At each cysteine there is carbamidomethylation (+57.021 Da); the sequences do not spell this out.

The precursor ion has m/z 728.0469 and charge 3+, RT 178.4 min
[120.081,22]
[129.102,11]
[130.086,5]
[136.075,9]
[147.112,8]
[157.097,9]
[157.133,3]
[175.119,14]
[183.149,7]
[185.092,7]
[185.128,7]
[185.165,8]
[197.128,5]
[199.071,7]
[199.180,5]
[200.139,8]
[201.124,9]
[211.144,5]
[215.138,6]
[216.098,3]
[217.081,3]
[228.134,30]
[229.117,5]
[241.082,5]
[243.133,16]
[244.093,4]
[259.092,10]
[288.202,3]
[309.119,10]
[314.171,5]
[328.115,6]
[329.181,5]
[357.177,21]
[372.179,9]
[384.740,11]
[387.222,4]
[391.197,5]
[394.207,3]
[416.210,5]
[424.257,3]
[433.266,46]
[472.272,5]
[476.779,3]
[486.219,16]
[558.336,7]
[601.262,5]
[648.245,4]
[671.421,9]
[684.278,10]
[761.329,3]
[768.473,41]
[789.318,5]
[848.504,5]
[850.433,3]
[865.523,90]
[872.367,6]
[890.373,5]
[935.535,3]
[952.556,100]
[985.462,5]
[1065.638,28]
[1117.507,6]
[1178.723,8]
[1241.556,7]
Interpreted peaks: [(157.10, "int SP-CO"), (157.13, "int LA-CO"), (175.12, "y1"), (183.15, "int PL-CO"), (185.09, "int SP"), (185.13, "int LA"), (199.07, "int ES-H2O"), (200.14, "a2"), (201.12, "int IS"), (211.14, "int PL"), (215.14, "int LE-CO"), (216.10, "int SQ"), (217.08, "int ES"), (228.13, "b2"), (241.08, "int EE-H2O"), (243.13, "int LE"), (259.09, "int EE"), (288.20, "y2"), (329.18, "a3"), (357.18, "b3"), (372.18, "int LEE"), (384.74, "y7++"), (416.21, "int SSQL"), (433.27, "y8++"), (476.78, "y9++"), (486.22, "b4"), (558.34, "y5"), (671.42, "y6"), (684.28, "b6-H2O"), (761.33, "a7"), (768.47, "y7"), (789.32, "b7"), (848.50, "y8-NH3"), (865.52, "y8"), (935.54, "y9-NH3"), (952.56, "y9"), (1065.64, "y10"), (1117.51, "b10"), (1178.72, "y11")]
Putative IDs:
#1 (+43.01)-ALEESESSQLISPPLAQAIR (confident)
Precursor error: -4.1 ppm | Matched intensity: 79% | Backbone bonds with an ion: 13 of 19 | Order not fixed by the main ion series: A1-L2, S5-S7, S8-Q9, A16-A18

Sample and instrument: The biological material was derived from Homo sapiens. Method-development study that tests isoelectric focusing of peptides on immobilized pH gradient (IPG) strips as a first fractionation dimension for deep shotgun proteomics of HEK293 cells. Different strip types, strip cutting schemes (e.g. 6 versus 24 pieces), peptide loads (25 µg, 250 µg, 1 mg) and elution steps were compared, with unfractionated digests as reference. The sample: run type: fraction series; strain: HEK293; material: cells; dose: 250 µg peptide; fraction: 01. Enzymatic digestion was performed using trypsin. Note that fragmentation was by HCD.